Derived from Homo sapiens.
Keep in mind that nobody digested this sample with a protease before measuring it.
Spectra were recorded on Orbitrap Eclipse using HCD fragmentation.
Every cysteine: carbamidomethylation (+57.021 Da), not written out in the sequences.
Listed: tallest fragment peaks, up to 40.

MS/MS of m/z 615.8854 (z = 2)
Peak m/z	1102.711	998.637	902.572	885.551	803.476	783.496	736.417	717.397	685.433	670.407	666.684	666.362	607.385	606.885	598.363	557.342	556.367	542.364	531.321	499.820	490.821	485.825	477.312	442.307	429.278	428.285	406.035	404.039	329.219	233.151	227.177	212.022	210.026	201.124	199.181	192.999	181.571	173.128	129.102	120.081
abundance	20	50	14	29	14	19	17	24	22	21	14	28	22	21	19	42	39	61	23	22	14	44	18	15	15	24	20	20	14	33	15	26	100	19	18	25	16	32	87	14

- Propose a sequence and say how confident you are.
  KSIVEKSILLT (confidence 0.99)

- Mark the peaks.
  - 233.151: y2
- 803.476: y7
- 902.572: y8
- 329.219: b3
- 428.285: b4
- 557.342: b5
- 685.433: b6
- 885.551: b8
- 998.637: b9
- 499.820: b9^2
- 556.367: b10^2
- 490.821: b9-H2O^2
- 606.885: p-H2O^2
- 607.385: p-NH3^2
- 442.307: int(KSIL)